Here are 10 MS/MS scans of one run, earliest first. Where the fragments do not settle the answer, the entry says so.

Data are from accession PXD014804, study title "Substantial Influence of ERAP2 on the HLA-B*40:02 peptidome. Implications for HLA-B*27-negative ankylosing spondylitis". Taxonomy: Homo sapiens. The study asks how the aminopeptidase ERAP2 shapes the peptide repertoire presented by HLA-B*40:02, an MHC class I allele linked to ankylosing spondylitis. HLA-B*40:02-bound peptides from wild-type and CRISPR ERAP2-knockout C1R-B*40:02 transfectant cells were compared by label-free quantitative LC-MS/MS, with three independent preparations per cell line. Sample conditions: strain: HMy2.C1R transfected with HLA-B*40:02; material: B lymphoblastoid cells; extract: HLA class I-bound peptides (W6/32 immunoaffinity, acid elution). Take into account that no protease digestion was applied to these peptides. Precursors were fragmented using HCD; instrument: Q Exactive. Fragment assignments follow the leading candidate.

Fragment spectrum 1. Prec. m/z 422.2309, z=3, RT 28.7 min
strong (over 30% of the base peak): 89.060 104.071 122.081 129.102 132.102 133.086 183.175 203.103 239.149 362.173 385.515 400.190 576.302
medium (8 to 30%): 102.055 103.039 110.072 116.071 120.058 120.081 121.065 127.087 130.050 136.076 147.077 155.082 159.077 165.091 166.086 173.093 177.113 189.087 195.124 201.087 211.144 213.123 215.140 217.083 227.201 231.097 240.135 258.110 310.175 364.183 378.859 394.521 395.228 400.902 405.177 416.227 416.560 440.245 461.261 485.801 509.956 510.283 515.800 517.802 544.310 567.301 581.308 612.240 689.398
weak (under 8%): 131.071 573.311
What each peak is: 132.102 is y(1) +L, 195.124 is y(3)++ +EK, 517.802 is y(8)++, 231.097 is b(2) +TE, 567.301 is b(9)++, 485.801 is y(8)-CH4SO++, 573.311 is y(9)-H2O++, 203.103 is a(2), 400.902 is prec-CH4SO+++, 416.227 is prec-H2O+++, 416.560 is prec-NH3+++, 102.055 is immonium E
Peptide matches:
* TEKKLEM[+15.9949]EKL, 0.80
* something else, 0.20
Neutral mass: 1263.671 Da

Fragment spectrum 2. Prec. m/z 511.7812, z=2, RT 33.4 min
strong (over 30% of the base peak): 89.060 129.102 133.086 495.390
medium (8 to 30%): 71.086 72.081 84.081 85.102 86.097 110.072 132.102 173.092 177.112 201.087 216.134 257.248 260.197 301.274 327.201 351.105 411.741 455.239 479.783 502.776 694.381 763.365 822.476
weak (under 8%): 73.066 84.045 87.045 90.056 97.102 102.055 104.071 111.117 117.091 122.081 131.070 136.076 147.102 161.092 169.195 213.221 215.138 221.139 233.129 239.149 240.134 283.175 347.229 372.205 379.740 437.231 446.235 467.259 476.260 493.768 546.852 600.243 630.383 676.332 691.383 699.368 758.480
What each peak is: 132.102 is y(1) +L, 260.197 is y(2) +K, 347.229 is y(3) +S, 694.381 is y(6) +SM[+15.9949]L, 822.476 is y(7) +K, 411.741 is y(7)++, 476.260 is y(8)++ +E, 201.087 is b(2) +AE, 676.332 is b(6), 763.365 is b(7) +S, 446.235 is b(8)++ +K, 630.383 is y(6)-CH4SO, 758.480 is y(7)-CH4SO, 379.740 is y(7)-CH4SO++, 467.259 is y(8)-H2O++, 699.368 is b(7)-CH4SO, 437.231 is b(8)-H2O++, 173.092 is a(2), 479.783 is prec-CH4SO++, 502.776 is prec-H2O++, 84.045 is immonium E-H2O, 84.081 is immonium K-NH3, 86.097 is immonium L/I, 102.055 is immonium E
Peptide matches:
* AEKSM[+15.9949]LSKL, 0.99
Formula: C43H79N11O15S; Precursor error: +0.1 ppm; Cleavages seen: 6 of 8; Neutral mass: 1021.548 Da

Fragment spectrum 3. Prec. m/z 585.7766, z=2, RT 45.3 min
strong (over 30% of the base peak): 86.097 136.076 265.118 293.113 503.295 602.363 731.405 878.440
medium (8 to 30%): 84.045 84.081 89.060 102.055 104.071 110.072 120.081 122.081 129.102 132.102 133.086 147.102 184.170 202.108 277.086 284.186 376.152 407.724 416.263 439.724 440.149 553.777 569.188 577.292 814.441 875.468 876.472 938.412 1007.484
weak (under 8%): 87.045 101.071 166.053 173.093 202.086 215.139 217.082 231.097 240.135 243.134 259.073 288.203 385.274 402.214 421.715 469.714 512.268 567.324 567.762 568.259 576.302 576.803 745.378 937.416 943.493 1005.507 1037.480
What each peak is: 132.102 is y(1) +L, 288.203 is y(2) +R, 416.263 is y(3) +Q, 503.295 is y(4) +S, 602.363 is y(5) +V, 731.405 is y(6) +E, 878.440 is y(7) +M[+15.9949], 439.724 is y(7)++, 1007.484 is y(8) +E, 293.113 is b(2) +YE, 440.149 is b(3) +M[+15.9949], 569.188 is b(4) +E, 814.441 is y(7)-CH4SO, 407.724 is y(7)-CH4SO++, 376.152 is b(3)-CH4SO, 265.118 is a(2), 553.777 is prec-CH4SO++, 259.073 is internal EM[+15.9949]-H2O, 277.086 is internal EM[+15.9949], 84.045 is immonium E-H2O, 86.097 is immonium L/I, 101.071 is immonium Q, 102.055 is immonium E, 136.076 is immonium Y
Peptide matches:
* YEM[+15.9949]EVSQRL, 0.99
Formula: C49H79N13O18S; Precursor error: -0.0 ppm; Cleavages seen: 8 of 8; Neutral mass: 1169.539 Da

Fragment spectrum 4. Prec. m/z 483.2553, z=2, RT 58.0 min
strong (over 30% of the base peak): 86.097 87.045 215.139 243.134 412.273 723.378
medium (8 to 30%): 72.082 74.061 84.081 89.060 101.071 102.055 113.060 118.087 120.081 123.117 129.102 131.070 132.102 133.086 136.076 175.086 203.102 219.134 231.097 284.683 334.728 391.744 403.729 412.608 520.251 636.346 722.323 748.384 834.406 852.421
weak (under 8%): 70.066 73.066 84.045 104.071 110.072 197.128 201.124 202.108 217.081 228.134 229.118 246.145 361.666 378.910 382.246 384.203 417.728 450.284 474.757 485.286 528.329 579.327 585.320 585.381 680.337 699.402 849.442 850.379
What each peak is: 132.102 is y(1) +L, 219.134 is y(2) +S, 579.327 is y(5) +GFR, 636.346 is y(6) +G, 723.378 is y(7) +S, 852.421 is y(8) +E, 243.134 is b(2) +LE, 834.406 is b(8), 201.124 is y(2)-H2O, 215.139 is a(2), 84.045 is immonium E-H2O, 86.097 is immonium L/I, 102.055 is immonium E, 120.081 is immonium F
Peptide matches:
* LESGGFRSL, 0.70
* IESGQRYL, 0.30
Neutral mass: 964.496 Da

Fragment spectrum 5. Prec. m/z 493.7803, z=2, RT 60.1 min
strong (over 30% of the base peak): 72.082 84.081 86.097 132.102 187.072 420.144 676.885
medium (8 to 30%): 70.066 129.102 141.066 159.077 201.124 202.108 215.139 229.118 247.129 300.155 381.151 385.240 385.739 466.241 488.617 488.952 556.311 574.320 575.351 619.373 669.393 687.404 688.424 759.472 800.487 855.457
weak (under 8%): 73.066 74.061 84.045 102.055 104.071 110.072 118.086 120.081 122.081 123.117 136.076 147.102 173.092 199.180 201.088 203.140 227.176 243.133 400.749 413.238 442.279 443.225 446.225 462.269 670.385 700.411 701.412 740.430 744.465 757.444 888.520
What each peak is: 132.102 is y(1) +L, 247.129 is y(2) +D, 446.225 is y(4) +QA, 574.320 is y(5) +K, 687.404 is y(6) +L, 800.487 is y(7) +L, 400.749 is y(7)++, 187.072 is b(2) +GE, 300.155 is b(3) +L, 413.238 is b(4) +L, 669.393 is b(6) +KQ, 740.430 is b(7) +A, 855.457 is b(8) +D, 229.118 is y(2)-H2O, 556.311 is y(5)-H2O, 159.077 is a(2), 199.180 is internal LL-CO, 215.139 is internal EL-CO, 227.176 is internal LL, 243.133 is internal EL, 443.225 is internal KQAD, 84.045 is immonium E-H2O, 84.081 is immonium K-NH3, 86.097 is immonium L/I, 102.055 is immonium E
Peptide matches:
* GELLKQADL, 0.99
Formula: C43H75N11O15; Precursor error: +1.7 ppm; Cleavages seen: 7 of 8; Neutral mass: 985.546 Da

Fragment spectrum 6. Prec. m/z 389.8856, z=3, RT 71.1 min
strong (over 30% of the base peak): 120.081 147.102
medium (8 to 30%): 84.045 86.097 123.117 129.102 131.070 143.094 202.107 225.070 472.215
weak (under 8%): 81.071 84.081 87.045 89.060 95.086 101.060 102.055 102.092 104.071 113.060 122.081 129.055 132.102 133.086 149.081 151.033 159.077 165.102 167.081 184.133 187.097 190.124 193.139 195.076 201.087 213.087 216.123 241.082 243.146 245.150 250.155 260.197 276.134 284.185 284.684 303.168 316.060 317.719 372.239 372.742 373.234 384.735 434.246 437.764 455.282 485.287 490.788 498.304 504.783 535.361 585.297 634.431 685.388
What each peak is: 132.102 is y(1) +L, 260.197 is y(2) +K, 535.361 is y(4) +FK, 634.431 is y(5) +V, 317.719 is y(5)++, 455.282 is y(7)++ +FQ, 373.234 is y(6)-NH3++, 241.082 is b(2)-H2O, 102.055 is a(1), 84.045 is immonium E-H2O, 84.081 is immonium K-NH3, 86.097 is immonium L/I, 120.081 is immonium F
Peptide matches:
* EEFQVFKKL, 0.99
Formula: C56H86N12O15; Precursor error: +1.2 ppm; Cleavages seen: 5 of 8; Neutral mass: 1166.635 Da

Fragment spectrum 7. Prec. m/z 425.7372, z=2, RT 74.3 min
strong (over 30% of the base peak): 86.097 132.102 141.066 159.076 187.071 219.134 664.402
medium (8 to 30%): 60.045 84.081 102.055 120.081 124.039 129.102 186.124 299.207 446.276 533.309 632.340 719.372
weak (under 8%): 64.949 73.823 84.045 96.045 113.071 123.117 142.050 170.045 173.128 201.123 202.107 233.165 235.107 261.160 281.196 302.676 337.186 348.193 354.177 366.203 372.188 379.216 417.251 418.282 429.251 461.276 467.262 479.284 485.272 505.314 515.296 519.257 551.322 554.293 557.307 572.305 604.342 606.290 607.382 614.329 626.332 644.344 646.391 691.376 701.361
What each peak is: 132.102 is y(1) +L, 219.134 is y(2) +S, 366.203 is y(3) +F, 479.284 is y(4) +L, 607.382 is y(5) +K, 664.402 is y(6) +G, 187.071 is b(2) +GE, 372.188 is b(4) +GK, 485.272 is b(5) +L, 632.340 is b(6) +F, 719.372 is b(7) +S, 201.123 is y(2)-H2O, 348.193 is y(3)-H2O, 461.276 is y(4)-H2O, 646.391 is y(6)-H2O, 354.177 is b(4)-H2O, 467.262 is b(5)-H2O, 614.329 is b(6)-H2O, 701.361 is b(7)-H2O, 159.076 is a(2), 604.342 is a(6), 691.376 is a(7), 186.124 is internal GK, 233.165 is internal LF-CO, 235.107 is internal FS, 261.160 is internal LF, 299.207 is internal GKL, 446.276 is internal GKLF, 60.045 is immonium S, 84.045 is immonium E-H2O, 84.081 is immonium K-NH3, 86.097 is immonium L/I, 102.055 is immonium E, 120.081 is immonium F
Peptide matches:
* GEGKLFSL, 0.99
Formula: C39H63N9O12; Precursor error: +0.3 ppm; Cleavages seen: 6 of 7; Neutral mass: 849.460 Da

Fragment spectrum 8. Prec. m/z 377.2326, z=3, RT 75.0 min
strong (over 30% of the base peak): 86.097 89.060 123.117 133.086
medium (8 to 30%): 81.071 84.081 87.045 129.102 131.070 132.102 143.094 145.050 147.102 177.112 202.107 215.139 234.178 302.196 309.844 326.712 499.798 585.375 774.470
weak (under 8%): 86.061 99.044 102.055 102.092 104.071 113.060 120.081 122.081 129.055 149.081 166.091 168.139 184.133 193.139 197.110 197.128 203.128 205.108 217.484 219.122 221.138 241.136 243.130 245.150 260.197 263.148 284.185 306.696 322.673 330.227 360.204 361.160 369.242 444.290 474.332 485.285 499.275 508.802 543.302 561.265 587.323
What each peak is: 132.102 is y(1) +L, 260.197 is y(2) +K, 474.332 is y(4) +TI, 330.227 is y(6)++ +GK, 774.470 is y(7) +D, 508.802 is y(9)++ +EL, 243.130 is b(2) +IE, 499.798 is b(9)++, 215.139 is a(2), 84.081 is immonium K-NH3, 86.097 is immonium L/I, 102.055 is immonium E
Peptide matches:
* IELDGKTIKL, 0.99
Formula: C51H92N12O16; Precursor error: +0.5 ppm; Cleavages seen: 7 of 9; Neutral mass: 1128.676 Da

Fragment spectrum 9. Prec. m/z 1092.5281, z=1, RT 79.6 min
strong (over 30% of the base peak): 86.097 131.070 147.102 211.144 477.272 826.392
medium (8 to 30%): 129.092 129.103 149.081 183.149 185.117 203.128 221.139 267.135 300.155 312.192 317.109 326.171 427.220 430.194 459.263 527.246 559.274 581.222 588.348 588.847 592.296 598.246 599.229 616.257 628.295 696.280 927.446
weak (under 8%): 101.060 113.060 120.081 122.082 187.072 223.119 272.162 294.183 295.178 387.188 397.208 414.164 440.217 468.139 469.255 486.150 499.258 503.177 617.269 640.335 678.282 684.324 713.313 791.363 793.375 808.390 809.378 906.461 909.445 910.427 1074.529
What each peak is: 267.135 is y(2) +TF, 477.272 is y(4) +PI, 592.296 is y(5) +D, 793.375 is y(7) +SN, 906.461 is y(8) +I, 187.072 is b(2) +GE, 300.155 is b(3) +I, 387.188 is b(4) +S, 616.257 is b(6) +ND, 713.313 is b(7) +P, 826.392 is b(8) +I, 927.446 is b(9) +T, 459.263 is y(4)-H2O, 598.246 is b(6)-H2O, 599.229 is b(6)-NH3, 696.280 is b(7)-NH3, 808.390 is b(8)-H2O, 809.378 is b(8)-NH3, 909.445 is b(9)-H2O, 910.427 is b(9)-NH3, 272.162 is a(3), 183.149 is internal PI-CO, 211.144 is internal PI, 294.183 is internal PIT-H2O, 312.192 is internal PIT, 317.109 is internal SND, 326.171 is internal DPI, 414.164 is internal SNDP, 427.220 is internal DPIT, 430.194 is internal ISND, 440.217 is internal NDPI, 86.097 is immonium L/I, 120.081 is immonium F
Peptide matches:
* GEISNDPITF, 0.90
Formula: C48H73N11O18; Precursor error: +6.7 ppm; Cleavages seen: 8 of 9; Neutral mass: 1091.521 Da

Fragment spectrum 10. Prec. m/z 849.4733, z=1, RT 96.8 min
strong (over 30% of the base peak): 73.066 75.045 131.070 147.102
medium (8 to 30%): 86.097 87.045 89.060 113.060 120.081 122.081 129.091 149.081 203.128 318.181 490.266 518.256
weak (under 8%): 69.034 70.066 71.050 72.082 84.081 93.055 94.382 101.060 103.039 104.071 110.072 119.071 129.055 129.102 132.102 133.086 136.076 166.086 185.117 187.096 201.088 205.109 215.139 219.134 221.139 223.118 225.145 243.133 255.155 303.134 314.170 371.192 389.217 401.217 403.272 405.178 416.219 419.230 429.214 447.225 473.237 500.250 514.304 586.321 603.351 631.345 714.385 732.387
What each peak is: 219.134 is y(2) +TV, 201.088 is b(2) +AE, 314.170 is b(3) +I, 371.192 is b(4) +G, 518.256 is b(5) +F, 631.345 is b(6) +L, 732.387 is b(7) +T, 500.250 is b(5)-H2O, 714.385 is b(7)-H2O, 490.266 is a(5), 603.351 is a(6), 72.082 is immonium V, 86.097 is immonium L/I, 120.081 is immonium F
Peptide matches:
* AEIGFLTV, 0.90
Formula: C40H64N8O12; Precursor error: +1.9 ppm; Cleavages seen: 6 of 7; Neutral mass: 848.466 Da